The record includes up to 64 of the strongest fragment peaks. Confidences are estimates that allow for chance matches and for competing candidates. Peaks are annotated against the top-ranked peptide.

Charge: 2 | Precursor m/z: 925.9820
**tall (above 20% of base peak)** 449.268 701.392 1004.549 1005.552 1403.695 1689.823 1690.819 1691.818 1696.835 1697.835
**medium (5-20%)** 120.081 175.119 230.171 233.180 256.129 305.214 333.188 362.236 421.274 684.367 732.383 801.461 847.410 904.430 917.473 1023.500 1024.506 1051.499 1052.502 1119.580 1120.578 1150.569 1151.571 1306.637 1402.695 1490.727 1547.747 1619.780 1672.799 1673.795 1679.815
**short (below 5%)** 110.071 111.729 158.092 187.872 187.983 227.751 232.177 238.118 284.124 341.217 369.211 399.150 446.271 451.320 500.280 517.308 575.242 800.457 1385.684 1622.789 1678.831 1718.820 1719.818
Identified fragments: {"imm F": 120.081, "y1-NH3": 158.092, "y1": 175.119, "int PSA-H2O": 238.118, "int PSA": 256.129, "int PGE": 284.124, "intact tag": 305.214, "y3": 333.188, "b1": 362.236, "int PSAL": 369.211, "int PGED": 399.150, "a2": 421.274, "y4": 446.271, "b2": 449.268, "y5-NH3": 500.280, "y5": 517.308, "y7-NH3": 684.367, "y7": 701.392, "b5": 732.383, "y8": 800.457, "b6": 847.410, "b7": 904.430, "parent-NH3²⁺": 917.473, "y10": 1004.549, "a8": 1023.500, "a8 iso1": 1024.506, "b8": 1051.499, "b8 iso1": 1052.502, "y11": 1119.580, "b9": 1150.569, "y14": 1402.695}
Peptide matches:
* (+304.21)-GSPGEDGFVPSALGTR [0.99]
PTMs: a TMTpro tag on the N-terminus
Intensity explained: 39%
Bond coverage: 11 of 15
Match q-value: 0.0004
Protein's organism: Homo sapiens
Neutral mass: 1849.949 Da

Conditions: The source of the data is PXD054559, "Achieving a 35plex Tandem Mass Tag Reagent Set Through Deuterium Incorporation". In terms of species, the sample is from Homo sapiens. Experimental condition: material: cells. Protease used: trypsin. Fragmentation by HCD.